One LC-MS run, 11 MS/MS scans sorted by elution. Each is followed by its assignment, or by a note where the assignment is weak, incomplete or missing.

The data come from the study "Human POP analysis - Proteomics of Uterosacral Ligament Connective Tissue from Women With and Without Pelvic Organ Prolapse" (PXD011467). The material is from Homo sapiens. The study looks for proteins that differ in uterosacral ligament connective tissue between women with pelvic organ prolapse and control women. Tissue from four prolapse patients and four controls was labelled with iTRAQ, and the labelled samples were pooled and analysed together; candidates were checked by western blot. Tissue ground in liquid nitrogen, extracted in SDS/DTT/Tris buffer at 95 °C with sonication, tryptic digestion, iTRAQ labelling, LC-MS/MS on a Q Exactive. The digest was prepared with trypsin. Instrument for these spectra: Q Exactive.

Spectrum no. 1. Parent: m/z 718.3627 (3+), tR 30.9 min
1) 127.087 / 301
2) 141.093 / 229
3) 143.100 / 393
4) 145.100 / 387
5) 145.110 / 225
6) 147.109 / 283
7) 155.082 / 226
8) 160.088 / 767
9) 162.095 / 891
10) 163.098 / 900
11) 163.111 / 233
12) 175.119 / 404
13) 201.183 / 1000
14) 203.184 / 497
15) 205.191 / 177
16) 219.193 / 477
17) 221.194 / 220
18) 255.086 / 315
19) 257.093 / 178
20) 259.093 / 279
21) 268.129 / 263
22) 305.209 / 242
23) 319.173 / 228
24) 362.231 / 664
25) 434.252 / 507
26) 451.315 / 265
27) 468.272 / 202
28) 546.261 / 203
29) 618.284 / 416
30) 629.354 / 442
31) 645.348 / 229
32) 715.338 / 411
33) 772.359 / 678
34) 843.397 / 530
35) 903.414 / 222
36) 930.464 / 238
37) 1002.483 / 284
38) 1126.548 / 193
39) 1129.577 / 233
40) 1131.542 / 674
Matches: {"[iTRAQ8plex]-GPP[Oxidation]GPM[Oxidation]GPP[Oxidation]GLAGPP[Oxidation]GESGR": "30%", "[iTRAQ8plex]-GPP[Oxidation]GP[Oxidation]MGPP[Oxidation]GLAGPP[Oxidation]GESGR": "5%"}
Fragment annotation (first sequence): y1 175.119, y3 319.173, y3^2 160.088, y6 618.284, y7 715.338, y8 772.359, y9 843.397, y12 1126.548, b1 362.231, b4 629.354, b7 930.464, int. PP[Oxidation]G 268.129

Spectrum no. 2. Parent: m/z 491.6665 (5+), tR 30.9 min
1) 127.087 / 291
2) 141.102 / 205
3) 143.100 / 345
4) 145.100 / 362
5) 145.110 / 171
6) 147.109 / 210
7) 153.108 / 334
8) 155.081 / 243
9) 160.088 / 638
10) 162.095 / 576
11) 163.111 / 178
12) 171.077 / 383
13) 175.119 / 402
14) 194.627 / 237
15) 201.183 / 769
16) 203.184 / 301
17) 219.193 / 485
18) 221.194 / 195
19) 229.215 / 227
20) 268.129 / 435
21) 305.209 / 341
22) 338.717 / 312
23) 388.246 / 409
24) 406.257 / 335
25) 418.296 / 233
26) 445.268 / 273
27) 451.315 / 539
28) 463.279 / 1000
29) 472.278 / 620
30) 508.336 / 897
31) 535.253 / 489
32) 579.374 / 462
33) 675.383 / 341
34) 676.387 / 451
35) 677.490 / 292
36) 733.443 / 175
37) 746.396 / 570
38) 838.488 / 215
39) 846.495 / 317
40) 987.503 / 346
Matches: {"[iTRAQ8plex]-TGP[Oxidation]P[Oxidation]GPSGISGPP[Oxidation]GPP[Oxidation]GPAGK[iTRAQ8plex]": "65%"}
Fragment annotation: y1 451.315, y2 508.336, y3 579.374, y4^2 338.717, y5 733.443, y6 846.495, y7^2 472.278, b1 406.257, b2 463.279, b5 746.396, b8 987.503, b2-H2O 445.268, int. P[Oxidation]GP 268.129, whole tag 305.209

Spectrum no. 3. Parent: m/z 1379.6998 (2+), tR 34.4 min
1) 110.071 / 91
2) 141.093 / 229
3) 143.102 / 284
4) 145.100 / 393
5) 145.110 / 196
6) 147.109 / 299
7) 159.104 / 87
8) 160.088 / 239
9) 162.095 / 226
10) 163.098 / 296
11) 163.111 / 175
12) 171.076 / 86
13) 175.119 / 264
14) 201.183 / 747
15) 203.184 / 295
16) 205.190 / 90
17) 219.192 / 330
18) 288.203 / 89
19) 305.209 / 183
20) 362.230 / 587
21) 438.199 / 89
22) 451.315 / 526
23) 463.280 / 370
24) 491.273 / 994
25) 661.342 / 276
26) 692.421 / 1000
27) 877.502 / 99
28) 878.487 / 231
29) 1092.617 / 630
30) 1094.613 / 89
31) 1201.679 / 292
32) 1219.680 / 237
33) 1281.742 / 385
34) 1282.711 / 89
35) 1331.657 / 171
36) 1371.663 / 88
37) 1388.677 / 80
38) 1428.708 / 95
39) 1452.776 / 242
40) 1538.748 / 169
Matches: {"[iTRAQ8plex]-GEP[Oxidation]GPP[Oxidation]GPAGFAGPP[Oxidation]GADGQP[Oxidation]GAK[iTRAQ8plex]": "35%"}
Fragment annotation: y1 451.315, y4 692.421, y6 877.502, b1 362.230, b2 491.273, b4 661.342, b12 1371.663, b13 1428.708, a2 463.280, int. P[Oxidation]GPP[Oxidation]G 438.199, whole tag 305.209

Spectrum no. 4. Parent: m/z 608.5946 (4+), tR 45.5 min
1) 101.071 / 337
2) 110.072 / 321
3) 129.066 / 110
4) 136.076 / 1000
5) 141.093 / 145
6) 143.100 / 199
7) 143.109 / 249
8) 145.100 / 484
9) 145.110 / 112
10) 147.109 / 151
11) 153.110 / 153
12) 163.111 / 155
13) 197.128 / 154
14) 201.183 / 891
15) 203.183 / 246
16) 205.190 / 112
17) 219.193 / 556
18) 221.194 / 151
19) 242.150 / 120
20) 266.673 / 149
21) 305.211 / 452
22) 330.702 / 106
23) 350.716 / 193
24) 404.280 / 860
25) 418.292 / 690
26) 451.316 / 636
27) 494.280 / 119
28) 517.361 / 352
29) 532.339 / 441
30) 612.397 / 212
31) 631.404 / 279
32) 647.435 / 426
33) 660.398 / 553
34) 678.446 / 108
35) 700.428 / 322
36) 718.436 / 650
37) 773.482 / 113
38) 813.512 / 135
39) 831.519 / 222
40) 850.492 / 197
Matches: {"[iTRAQ8plex]-VQQLQISVDQHGDNLK[iTRAQ8plex] at M+1": "98%"}
Fragment annotation: y1 451.316, y3 678.446, y5 850.492, y6^2 494.280, b1 404.280, b2 532.339, b3 660.398, b4 773.482, imm. Q 101.071, imm. H 110.072, whole tag 305.211

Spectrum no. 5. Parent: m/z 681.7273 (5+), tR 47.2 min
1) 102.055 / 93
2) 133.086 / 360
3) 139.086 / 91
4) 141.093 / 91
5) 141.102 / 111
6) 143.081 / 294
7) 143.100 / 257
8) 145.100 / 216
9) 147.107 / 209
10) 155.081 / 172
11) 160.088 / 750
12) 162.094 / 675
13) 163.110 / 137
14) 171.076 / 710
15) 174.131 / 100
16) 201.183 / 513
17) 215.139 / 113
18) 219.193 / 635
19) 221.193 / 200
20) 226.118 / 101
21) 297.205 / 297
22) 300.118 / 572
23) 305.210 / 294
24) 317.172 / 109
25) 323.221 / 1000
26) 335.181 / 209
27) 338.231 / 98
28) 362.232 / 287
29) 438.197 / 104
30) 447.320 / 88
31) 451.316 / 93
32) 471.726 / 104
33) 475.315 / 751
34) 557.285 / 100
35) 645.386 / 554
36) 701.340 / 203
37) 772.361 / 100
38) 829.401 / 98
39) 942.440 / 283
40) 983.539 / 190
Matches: {"[iTRAQ8plex]-GLP[Oxidation]GP[Oxidation]PGAP[Oxidation]GPQGFQGP[Oxidation]PGEP[Oxidation]GEP[Oxidation]GASGPMGPR": "5%", "[iTRAQ8plex]-GLP[Oxidation]GP[Oxidation]PGAP[Oxidation]GPQGFQGP[Oxidation]P[Oxidation]GEPGEP[Oxidation]GASGPMGPR": "5%", "[iTRAQ8plex]-GLP[Oxidation]GP[Oxidation]PGAP[Oxidation]GP[Oxidation]QGFQGPPGEP[Oxidation]GEP[Oxidation]GASGPMGPR": "5%", "[iTRAQ8plex]-GLP[Oxidation]GP[Oxidation]PGAP[Oxidation]GP[Oxidation]QGFQGPP[Oxidation]GEPGEP[Oxidation]GASGPMGPR": "5%"}
Fragment annotation (first sequence): y5 557.285, y7 701.340, y9 829.401, y10 942.440, y10^2 471.726, b1 362.232, b2 475.315, b4 645.386, b8 983.539, a2 447.320, int. PGA 226.118, int. GEP[Oxidation] 300.118, int. P[Oxidation]GP[Oxidation]PG 438.197, imm. E 102.055, whole tag 305.210

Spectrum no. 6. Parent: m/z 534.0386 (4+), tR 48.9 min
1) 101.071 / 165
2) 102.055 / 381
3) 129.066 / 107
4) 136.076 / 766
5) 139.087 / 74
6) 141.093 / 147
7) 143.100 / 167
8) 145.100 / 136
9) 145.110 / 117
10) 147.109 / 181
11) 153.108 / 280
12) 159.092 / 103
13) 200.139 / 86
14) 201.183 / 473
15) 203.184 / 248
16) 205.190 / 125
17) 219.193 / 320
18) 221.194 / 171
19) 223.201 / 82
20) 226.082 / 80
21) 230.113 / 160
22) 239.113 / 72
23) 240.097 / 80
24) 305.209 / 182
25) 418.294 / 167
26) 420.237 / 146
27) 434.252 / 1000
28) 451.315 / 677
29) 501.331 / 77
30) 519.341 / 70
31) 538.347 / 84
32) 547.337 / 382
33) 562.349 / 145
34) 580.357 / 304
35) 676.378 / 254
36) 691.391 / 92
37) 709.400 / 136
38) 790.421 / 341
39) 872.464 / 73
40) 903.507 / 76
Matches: {"[iTRAQ8plex]-EIENLTQQYEEK[iTRAQ8plex] at M+1": "98%"}
Fragment annotation: y1 451.315, y2 580.357, y3 709.400, y4 872.464, b1 434.252, b2 547.337, b3 676.378, b4 790.421, b5 903.507, y2-H2O 562.349, y3-H2O 691.391, a2 519.341, int. TQ 230.113, imm. Q 101.071, imm. E 102.055, imm. Y 136.076, whole tag 305.209

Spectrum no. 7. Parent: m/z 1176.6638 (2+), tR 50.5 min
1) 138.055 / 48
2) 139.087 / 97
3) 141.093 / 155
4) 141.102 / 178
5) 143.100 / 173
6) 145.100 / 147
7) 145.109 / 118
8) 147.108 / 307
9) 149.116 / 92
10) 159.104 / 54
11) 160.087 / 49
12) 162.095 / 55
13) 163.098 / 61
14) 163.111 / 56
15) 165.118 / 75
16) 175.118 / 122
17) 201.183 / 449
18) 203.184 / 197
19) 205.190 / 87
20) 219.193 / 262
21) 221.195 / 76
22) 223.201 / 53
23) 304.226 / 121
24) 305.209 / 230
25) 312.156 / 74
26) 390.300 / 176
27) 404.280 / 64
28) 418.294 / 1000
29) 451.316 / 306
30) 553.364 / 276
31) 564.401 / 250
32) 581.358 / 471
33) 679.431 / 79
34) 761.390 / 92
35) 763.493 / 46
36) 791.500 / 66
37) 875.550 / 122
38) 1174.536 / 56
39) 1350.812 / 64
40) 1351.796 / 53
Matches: {"[iTRAQ8plex]-LYPIANGNNQSPVDIK[iTRAQ8plex] at M+1": "85%"}
Fragment annotation: y1 451.316, y2 564.401, y3 679.431, y5 875.550, b1 418.294, b2 581.358, b4 791.500, a1 390.300, a2 553.364, int. PVD 312.156

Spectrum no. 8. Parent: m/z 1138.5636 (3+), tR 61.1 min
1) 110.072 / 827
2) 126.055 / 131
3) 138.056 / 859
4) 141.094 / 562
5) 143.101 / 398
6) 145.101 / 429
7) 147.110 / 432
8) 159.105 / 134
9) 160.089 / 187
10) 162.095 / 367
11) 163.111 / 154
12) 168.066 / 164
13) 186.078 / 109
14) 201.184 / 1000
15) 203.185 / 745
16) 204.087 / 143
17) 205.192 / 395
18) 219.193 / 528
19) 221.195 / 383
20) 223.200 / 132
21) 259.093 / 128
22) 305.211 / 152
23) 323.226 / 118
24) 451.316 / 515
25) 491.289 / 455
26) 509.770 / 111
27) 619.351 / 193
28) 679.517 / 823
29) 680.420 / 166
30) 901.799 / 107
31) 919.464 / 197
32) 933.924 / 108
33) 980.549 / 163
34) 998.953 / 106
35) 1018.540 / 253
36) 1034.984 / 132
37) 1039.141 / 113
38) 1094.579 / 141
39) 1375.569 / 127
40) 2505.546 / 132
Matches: {"[iTRAQ8plex]-WQEGNVFSC[Carbamidomethyl]SVMHEALHNHYTQK[iTRAQ8plex] at M+3": "90%"}
Fragment annotation: y1 451.316, y3 680.420, y5 980.549, y6 1094.579, b1 491.289, b2 619.351, b5 919.464, b6 1018.540, b13^2 933.924, imm. H 110.072, whole tag 305.211

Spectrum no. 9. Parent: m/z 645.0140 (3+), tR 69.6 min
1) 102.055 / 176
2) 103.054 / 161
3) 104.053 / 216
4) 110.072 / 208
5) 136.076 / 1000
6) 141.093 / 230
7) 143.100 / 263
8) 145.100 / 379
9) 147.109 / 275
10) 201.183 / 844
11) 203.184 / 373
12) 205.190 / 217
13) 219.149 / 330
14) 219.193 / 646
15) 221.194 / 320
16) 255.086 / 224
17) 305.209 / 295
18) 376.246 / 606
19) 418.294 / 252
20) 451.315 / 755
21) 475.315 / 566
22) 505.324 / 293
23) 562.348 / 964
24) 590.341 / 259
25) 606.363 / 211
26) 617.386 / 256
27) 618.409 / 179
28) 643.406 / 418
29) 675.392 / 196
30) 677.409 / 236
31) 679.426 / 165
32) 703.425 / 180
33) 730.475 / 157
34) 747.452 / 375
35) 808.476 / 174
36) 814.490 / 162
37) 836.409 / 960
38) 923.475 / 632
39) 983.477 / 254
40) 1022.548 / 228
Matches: {"[iTRAQ8plex]-AVMDDFAAFVE[Dehydrated]K[iTRAQ8plex]": "85%"}
Fragment annotation: y1 451.315, y2 562.348, y4 808.476, b1 376.246, b2 475.315, b5 836.409, b6 983.477, y3-H2O 643.406, imm. M 104.053, whole tag 305.209

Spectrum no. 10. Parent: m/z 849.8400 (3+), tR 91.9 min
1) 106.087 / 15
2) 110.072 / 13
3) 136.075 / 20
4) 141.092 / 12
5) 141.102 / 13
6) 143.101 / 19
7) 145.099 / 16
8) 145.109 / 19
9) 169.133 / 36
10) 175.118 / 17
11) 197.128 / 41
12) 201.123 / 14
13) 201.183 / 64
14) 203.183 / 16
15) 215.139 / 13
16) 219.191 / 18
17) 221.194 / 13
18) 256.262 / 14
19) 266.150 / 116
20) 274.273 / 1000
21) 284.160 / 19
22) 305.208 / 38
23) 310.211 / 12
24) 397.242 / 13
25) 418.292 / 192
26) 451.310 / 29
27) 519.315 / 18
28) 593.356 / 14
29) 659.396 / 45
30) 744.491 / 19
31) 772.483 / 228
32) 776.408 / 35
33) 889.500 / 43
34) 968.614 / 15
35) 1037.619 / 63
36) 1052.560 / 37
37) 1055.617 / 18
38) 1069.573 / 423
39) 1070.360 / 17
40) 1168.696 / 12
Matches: {"[iTRAQ8plex]-LPSGLPVSLLTLYLD[Dehydrated]NNK[iTRAQ8plex]": "40%"}
Fragment annotation: y1 451.310, y4 776.408, y5 889.500, y6 1052.560, b1 418.292, b4 659.396, b5 772.483, b7 968.614, b8 1055.617, b9 1168.696, b8-H2O 1037.619, int. PVS-H2O 266.150, int. PVS 284.160, int. LPV 310.211, int. LPVS 397.242, imm. Y 136.075, whole tag 305.208

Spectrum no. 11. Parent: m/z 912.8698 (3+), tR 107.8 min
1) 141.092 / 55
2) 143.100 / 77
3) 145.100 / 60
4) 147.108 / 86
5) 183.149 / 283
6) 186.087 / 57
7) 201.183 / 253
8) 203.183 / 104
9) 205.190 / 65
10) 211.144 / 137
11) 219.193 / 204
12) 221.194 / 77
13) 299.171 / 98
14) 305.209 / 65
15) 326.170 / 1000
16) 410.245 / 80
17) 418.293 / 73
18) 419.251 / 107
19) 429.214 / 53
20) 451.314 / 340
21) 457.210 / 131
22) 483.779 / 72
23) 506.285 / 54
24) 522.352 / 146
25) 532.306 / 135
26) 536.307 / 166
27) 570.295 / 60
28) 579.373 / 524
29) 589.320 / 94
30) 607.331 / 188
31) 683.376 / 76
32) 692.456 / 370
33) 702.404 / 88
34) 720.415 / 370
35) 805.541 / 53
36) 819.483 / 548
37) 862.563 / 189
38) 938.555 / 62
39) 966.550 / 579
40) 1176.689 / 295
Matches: {"[iTRAQ8plex]-NSTIVFPLPIDMLQGIIGAK[iTRAQ8plex] at M+1": "98%"}
Fragment annotation: y1 451.314, y2 522.352, y3 579.373, y4 692.456, y5 805.541, y6 862.563, b1 419.251, b2 506.285, b3 607.331, b4 720.415, b5 819.483, b6 966.550, b8 1176.689, b3-H2O 589.320, b4-H2O 702.404, a6 938.555, int. PL-CO 183.149, int. QG 186.087, int. PL 211.144, int. LQG 299.171, int. PID 326.170, int. PIDM 457.210, int. PLPID 536.307, int. PIDML 570.295, whole tag 305.209